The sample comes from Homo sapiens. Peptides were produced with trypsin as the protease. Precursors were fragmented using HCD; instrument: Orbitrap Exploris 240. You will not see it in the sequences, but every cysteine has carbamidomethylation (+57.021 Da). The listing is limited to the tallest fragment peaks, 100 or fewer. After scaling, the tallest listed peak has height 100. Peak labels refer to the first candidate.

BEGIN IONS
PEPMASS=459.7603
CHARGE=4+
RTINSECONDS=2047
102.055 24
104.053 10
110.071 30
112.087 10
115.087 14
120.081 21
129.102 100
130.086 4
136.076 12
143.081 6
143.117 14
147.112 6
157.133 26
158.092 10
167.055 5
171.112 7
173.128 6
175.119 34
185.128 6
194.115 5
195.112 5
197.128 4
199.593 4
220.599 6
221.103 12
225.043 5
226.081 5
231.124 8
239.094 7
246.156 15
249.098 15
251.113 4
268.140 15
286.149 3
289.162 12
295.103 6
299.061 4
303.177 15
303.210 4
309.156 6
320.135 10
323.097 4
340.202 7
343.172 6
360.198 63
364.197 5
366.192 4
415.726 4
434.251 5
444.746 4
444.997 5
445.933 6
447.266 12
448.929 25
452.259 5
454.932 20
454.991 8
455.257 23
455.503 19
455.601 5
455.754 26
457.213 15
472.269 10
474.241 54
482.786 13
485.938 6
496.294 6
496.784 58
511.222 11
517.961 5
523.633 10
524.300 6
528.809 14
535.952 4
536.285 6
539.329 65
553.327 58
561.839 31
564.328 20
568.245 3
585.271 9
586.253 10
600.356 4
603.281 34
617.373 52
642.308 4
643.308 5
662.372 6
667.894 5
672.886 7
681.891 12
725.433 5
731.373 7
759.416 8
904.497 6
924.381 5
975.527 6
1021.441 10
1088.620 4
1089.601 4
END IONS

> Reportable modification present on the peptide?
Yes: cyclisation to pyroglutamate on the N-terminus.

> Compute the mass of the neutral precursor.
Mass (neutral) 1835.012 Da, computed as (m/z − 1.00728) × 4.

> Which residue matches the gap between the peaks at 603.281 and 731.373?
Gap: 128.092 | Match: lysine (K) | Residue mass: 128.095

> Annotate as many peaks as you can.
175.119 y1
246.156 y2
303.177 y3
360.198 y4
474.241 y5
603.281 y6
731.373 y7
366.192 y7++
485.938 y14+++
523.633 y15+++
268.140 b2
452.259 b4
340.202 b6++
496.784 b9++
553.327 b10++
617.373 b11++
681.891 b12++
454.932 b12+++
158.092 y1-NH3
286.149 y3-NH3
343.172 y4-NH3
457.213 y5-NH3
585.271 y6-H2O
586.253 y6-NH3
251.113 b2-NH3
364.197 b3-NH3
434.251 b4-H2O
662.372 b6-NH3
904.497 b8-NH3
975.527 b9-NH3
1088.620 b10-NH3
672.886 b12-H2O++
455.257 parent-H2O++++
455.503 parent-NH3++++
115.087 AA-CO internal
143.081 AA internal
157.133 LA-CO internal
185.128 LA internal
102.055 imm. E
112.087 imm. R-NH3
455.754 parent-NH3++++ M+1

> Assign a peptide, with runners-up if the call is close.
[Gln->pyro-Glu]-QRLAARLEALKENGGAR [99%]

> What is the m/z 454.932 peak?
m/z 454.932 is identified as b12+++, representing the first 12 residues (QRLAARLEALKE), charge 3+.

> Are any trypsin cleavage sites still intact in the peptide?
Yes; the enzyme missed 3, after R2, R6 and K11.

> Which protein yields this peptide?
Apolipoprotein A-I (APOA1, P02647), residues 196 to 212.